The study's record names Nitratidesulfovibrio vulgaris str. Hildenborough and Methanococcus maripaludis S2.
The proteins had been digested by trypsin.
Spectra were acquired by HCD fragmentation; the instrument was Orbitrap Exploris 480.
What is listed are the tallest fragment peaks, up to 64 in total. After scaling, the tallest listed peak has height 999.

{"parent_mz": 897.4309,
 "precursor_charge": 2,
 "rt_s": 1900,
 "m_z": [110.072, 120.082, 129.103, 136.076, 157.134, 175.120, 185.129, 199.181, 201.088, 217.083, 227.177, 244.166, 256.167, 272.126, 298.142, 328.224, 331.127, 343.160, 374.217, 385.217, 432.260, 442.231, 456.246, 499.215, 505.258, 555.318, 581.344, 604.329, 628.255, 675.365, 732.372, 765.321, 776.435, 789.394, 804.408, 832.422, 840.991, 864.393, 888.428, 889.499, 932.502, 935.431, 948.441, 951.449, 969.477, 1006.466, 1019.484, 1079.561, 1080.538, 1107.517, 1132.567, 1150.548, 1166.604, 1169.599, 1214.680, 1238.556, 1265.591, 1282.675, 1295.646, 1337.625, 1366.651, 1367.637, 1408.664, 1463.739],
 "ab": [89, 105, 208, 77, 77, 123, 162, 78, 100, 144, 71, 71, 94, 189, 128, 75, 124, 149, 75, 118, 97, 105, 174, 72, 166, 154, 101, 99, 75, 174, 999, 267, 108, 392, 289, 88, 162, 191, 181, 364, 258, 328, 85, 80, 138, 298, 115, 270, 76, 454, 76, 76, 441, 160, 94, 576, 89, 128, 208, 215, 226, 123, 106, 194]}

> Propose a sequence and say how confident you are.
SENPAESFKEAVMAAGR (confidence 99%)

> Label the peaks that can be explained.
{"175.120": "y1", "374.217": "y4", "505.258": "y5", "604.329": "y6", "675.365": "y7", "804.408": "y8", "932.502": "y9", "1079.561": "y10", "1166.604": "y11", "1295.646": "y12", "1463.739": "y14", "732.372": "y14++", "789.394": "y15++", "217.083": "b2", "331.127": "b3", "499.215": "b5", "628.255": "b6", "888.428": "p-H2O++", "201.088": "internal AE", "298.142": "internal PAE", "120.082": "immonium F"}